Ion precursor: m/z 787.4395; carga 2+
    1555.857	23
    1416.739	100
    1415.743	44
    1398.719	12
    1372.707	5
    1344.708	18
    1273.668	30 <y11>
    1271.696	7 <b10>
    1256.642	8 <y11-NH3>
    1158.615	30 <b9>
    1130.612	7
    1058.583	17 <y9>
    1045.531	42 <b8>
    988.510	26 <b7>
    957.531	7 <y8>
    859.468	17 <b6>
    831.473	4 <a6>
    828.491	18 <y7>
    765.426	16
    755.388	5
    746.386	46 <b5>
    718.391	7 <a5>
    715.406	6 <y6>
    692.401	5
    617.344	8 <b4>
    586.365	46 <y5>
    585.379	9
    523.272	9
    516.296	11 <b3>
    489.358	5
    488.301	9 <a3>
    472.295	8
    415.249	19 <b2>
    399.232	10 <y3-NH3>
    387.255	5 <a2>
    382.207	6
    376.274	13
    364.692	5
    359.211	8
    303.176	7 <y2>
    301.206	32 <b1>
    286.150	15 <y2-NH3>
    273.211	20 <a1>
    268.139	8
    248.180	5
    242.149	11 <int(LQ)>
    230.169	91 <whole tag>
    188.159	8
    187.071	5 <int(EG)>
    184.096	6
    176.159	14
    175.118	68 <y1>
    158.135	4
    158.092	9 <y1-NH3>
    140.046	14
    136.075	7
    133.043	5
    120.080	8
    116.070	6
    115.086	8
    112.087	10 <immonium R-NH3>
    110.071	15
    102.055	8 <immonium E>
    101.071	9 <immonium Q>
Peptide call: [+229.1629]-ANTTELEGLLQR, probability 99%
Monoisotopic mass: 1572.8674 Da
Cleavages seen: 11 of 11
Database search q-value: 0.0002
Observed mass: 1572.864 Da
Stretches of unproven order: none

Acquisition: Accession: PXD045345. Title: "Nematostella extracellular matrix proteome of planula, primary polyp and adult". The sample comes from Nematostella vectensis. Sample details: material: decellularized mesoglea (extracellular matrix). Proteolytic enzyme: trypsin. For these measurements the instrument was Q Exactive.